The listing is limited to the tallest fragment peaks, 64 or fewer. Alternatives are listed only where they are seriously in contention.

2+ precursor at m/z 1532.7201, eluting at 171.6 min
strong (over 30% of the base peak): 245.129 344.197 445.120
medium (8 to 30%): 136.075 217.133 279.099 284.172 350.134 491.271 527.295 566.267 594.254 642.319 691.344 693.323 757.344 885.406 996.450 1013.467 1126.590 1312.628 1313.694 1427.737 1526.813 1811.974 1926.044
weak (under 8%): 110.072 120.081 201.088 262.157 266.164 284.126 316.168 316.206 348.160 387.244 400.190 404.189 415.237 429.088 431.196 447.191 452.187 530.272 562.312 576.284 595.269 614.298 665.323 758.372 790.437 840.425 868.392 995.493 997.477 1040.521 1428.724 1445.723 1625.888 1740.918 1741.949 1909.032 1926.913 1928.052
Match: YDAPFVFAEVNADVVDWIQQDDGSVHK
Chance of being right: 0.90
PTMs: none
Calculated mass: 3063.4250 Da
Precursor error: +0.2 ppm
Share of listed intensity explained: 38%
Cleavages seen: 12 of 26
Measured neutral mass: 3063.426 Da
Residues whose order the peaks leave open: Y1-D2, F7-D16, W17-I18, G23-V25, H26-K27
Peak assignments: 110.072 [immonium H], 120.081 [immonium F], 136.075 [immonium Y], 266.164 [y2-H2O], 279.099 [b2], 284.126 [int. DAP], 284.172 [y2], 316.168 [int. APF], 344.197 [int. PFV], 350.134 [b3], 415.237 [int. APFV], 447.191 [b4], 527.295 [y5], 594.254 [b5], 642.319 [y6], 691.344 [int. PFVFAE], 693.323 [b6], 757.344 [y7], 868.392 [y8-NH3], 885.406 [y8], 996.450 [y9-NH3], 1013.467 [y9], 1312.628 [y11]

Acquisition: The sample was sourced from Homo sapiens. Proteolysis was carried out with trypsin. Measured on LTQ (HCD).